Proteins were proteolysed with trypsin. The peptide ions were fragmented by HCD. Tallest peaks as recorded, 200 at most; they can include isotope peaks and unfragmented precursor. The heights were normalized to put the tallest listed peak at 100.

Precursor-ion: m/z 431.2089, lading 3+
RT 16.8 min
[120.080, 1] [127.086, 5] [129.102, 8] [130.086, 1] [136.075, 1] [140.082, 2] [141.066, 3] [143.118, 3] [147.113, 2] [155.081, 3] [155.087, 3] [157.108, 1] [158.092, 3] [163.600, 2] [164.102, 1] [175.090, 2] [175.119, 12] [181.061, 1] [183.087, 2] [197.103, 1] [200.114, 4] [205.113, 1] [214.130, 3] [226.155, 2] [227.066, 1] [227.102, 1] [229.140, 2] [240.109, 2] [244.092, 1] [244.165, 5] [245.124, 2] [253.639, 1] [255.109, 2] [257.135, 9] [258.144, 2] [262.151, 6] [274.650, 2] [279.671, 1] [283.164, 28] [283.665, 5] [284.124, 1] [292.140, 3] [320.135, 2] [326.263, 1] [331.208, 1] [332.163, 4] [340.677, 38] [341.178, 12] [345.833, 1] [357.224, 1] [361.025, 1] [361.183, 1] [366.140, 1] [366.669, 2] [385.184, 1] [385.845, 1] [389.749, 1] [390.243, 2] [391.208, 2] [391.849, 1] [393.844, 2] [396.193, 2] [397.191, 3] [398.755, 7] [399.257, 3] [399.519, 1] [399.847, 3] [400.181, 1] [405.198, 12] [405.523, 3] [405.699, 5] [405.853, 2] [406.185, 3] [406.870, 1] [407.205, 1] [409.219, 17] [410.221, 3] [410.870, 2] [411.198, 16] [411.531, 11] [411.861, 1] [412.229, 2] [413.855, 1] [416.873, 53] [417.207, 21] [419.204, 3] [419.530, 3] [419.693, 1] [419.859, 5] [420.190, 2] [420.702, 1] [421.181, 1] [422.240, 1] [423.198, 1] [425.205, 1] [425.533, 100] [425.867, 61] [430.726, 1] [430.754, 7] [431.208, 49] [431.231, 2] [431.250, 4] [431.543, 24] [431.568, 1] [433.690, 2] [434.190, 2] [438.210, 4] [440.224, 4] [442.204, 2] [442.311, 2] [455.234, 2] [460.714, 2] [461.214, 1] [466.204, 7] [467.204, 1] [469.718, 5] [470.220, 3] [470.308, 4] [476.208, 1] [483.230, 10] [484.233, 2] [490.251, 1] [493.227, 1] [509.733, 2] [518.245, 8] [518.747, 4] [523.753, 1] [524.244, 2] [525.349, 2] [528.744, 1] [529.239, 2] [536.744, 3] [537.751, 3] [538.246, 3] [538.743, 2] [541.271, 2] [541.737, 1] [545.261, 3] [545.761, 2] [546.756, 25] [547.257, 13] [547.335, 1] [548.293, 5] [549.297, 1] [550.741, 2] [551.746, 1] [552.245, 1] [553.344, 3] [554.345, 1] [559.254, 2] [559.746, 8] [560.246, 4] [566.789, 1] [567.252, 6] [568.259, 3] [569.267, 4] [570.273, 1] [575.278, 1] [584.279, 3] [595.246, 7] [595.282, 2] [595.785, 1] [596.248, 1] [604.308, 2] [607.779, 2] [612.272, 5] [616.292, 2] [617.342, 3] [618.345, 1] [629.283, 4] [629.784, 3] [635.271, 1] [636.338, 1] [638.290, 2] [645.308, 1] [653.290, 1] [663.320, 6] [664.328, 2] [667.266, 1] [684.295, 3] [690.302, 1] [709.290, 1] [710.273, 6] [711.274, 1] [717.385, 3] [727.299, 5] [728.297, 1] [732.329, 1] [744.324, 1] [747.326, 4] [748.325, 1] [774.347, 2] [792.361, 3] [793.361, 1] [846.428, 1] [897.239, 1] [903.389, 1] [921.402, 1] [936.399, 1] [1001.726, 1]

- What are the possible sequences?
  1. (+43.01)-RGPEEDRFSR (confidence 0.99)

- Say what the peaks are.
  p-17^3 425.53 | p-17^3 13C 425.87 | p^3 431.21 | y5^2 340.68 | y4^2 283.16 | y9^2 546.76 | p^3 13C 431.54 | y3 409.22 | y9^2 13C 547.26 | y6^2 405.20 | y1 175.12 | y5^2 13C 341.18 | b4 483.23 | b2 257.14 | y8^2 518.25 | b5-17 595.25 | b4-17 466.20 | y5-17 663.32 | y2 262.15 | b6-17 710.27 | b5 612.27 | y4-17 548.29 | y7^2 469.72 | internal GP-28 127.09 | y4^2 13C 283.67 | b6 727.30 | y6^2 13C 405.70 | b1 200.11 | y5-17^2 332.16 | y8^2 13C 518.75 | y6-17 792.36 | y1-17 158.09 | a5 584.28 | y9-17^2 538.25 | y3 13C 410.22 | internal GP 155.08 | y7^2 13C 470.22 | internal DRF 419.20 | y4-17^2 274.65 | b7-17^2 433.69 | y5-17 13C 664.33 | b7^2 442.20 | a4 455.23 | b2-17 240.11 | y8-17^2 509.73 | b9^2 559.25 | y3-18 391.21 | b4 13C 484.23 | y2-17 245.12 | y9-17^2 13C 538.74 | y6-18^2 396.19 | y7-18^2 460.71 | a2 229.14 | b7-17^2 13C 434.19 | b9-17^2 550.74 | imm F 120.08 | y4-17 13C 549.30 | y1-18 157.11 | internal GPE 284.12 | p-18^3 425.21 | b4-17 13C 467.20 | b5-17 13C 596.25 | b6-18 709.29 | b6-17 13C 711.27 | y8^3 345.83 | internal PE 227.10 | y7-17 921.40 | y7-18^2 13C 461.21 | y3^2 205.11 | y6-17 13C 793.36 | b6 13C 728.30